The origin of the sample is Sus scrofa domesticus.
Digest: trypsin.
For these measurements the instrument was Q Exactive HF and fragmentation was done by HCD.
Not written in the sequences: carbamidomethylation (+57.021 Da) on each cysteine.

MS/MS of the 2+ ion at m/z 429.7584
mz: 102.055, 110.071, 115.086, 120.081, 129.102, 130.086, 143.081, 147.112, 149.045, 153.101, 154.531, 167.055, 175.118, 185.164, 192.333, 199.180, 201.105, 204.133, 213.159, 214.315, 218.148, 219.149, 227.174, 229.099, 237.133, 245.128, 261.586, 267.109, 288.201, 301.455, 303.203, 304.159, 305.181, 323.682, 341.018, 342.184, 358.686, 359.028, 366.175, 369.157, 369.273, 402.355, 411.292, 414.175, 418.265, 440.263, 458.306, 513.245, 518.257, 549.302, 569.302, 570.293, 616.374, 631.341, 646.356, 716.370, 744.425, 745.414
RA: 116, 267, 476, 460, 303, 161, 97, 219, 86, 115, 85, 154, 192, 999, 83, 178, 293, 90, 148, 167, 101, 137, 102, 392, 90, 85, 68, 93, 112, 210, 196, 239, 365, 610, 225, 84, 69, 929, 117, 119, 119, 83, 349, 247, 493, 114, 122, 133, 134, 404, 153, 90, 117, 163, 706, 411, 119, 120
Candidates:
- LVPMLSAK, 99%
Modified residues: none; Chemical formula: C39H71N9O10S; Monoisotopic mass: 857.5045 Da; Share of listed intensity explained: 35%; Precursor neutral mass: 857.502 Da; Stretches of unproven order: L1-V2
Labelled peaks: 129.102 -> y1-18 | 130.086 -> y1-17 | 147.112 -> y1 | 185.164 -> a2 | 213.159 -> b2 | 218.148 -> y2 | 305.181 -> y3 | 323.682 -> y6(2+) | 342.184 -> int PML | 418.265 -> y4 | 549.302 -> y5 | 646.356 -> y6